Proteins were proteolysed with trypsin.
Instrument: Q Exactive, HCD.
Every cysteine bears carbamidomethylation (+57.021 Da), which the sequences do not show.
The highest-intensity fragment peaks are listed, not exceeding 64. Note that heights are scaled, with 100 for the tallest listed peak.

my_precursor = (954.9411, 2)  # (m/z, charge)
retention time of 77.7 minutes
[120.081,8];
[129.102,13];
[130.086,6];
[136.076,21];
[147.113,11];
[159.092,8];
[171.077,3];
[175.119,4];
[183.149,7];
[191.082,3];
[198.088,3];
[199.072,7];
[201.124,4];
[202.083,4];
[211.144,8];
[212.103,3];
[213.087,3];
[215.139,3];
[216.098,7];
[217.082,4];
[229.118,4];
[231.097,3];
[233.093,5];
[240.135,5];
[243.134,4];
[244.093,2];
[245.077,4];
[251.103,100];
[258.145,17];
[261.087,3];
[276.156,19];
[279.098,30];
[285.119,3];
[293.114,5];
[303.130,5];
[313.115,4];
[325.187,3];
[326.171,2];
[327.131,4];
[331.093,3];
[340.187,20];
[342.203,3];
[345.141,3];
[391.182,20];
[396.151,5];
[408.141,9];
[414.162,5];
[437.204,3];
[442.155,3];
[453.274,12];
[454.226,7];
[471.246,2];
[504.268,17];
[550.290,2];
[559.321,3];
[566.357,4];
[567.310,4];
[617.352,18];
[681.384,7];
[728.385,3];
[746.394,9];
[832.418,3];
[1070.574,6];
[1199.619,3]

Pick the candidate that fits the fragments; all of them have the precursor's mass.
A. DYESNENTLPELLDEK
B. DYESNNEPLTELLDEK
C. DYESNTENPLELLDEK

It's C: DYESNTENPLELLDEK.

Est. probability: 99%
Matched peaks: 147.113 (y_1) | 276.156 (y_2) | 391.182 (y_3) | 504.268 (y_4) | 617.352 (y_5) | 746.394 (y_6) | 1070.574 (y_9) | 1199.619 (y_10) | 279.098 (b_2) | 408.141 (b_3) | 129.102 (y_1-H2O) | 130.086 (y_1-NH3) | 258.145 (y_2-H2O) | 728.385 (y_6-H2O) | 261.087 (b_2-H2O) | 251.103 (a_2) | 183.149 (int(PL-CO)) | 198.088 (int(NT-H2O)) | 199.072 (int(ES-H2O)) | 201.124 (int(LD-CO)) | 202.083 (int(SN)) | 211.144 (int(PL)) | 212.103 (int(NP)) | 213.087 (int(TE-H2O)) | 215.139 (int(LE-CO)) | 216.098 (int(NT)) | 217.082 (int(ES)) | 229.118 (int(LD)) | 231.097 (int(TE)) | 243.134 (int(LE)) | 244.093 (int(EN)) | 245.077 (int(DE)) | 285.119 (int(SNT-H2O)) | 293.114 (int(YE)) | 303.130 (int(SNT)) | 325.187 (int(NPL)) | 327.131 (int(NTE-H2O)) | 340.187 (int(PLE)) | 342.203 (int(LLD)) | 345.141 (int(NTE)) | 453.274 (int(PLEL)) | 471.246 (int(ELLD)) | 566.357 (int(PLELL)) | 681.384 (int(PLELLD)) | 136.076 (imm. Y)